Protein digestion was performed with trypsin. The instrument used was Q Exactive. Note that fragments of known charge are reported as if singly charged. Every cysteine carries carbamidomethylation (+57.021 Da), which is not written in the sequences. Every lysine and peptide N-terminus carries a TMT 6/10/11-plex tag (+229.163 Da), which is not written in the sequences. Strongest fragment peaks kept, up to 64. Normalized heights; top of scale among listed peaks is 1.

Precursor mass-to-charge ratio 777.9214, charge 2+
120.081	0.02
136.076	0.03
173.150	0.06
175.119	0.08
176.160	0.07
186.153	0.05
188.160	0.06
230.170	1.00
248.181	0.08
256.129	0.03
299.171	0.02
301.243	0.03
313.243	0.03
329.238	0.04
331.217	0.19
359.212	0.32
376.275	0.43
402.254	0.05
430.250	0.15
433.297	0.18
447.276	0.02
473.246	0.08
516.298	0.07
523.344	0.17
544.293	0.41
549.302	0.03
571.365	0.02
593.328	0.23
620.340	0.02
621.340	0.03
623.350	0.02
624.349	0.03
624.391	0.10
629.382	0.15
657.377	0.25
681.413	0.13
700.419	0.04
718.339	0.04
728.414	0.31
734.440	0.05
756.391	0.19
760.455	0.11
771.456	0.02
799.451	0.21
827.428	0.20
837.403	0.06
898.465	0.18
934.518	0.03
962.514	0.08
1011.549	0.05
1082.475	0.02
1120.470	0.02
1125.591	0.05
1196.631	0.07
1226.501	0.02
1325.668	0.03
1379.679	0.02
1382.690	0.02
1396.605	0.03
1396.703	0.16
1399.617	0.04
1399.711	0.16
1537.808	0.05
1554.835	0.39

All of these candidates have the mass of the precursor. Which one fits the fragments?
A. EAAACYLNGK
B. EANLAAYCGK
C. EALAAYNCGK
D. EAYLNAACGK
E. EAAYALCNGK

B = EANLAAYCGK.

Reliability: 0.99
Matched peaks:
230.170,intact tag
376.275,y1
544.293,b3
1554.835,parent
359.212,b1
728.414,b5
657.377,b4
593.328,y3
799.451,b6
827.428,y5
756.391,y4
331.217,a1
433.297,y2
898.465,y6
430.250,b2
629.382,a4
962.514,b7
516.298,a3
1196.631,y9
402.254,a2
1125.591,y8
1011.549,y7
700.419,a5
934.518,a7
136.076,imm Y
299.171,int ANL
771.456,a6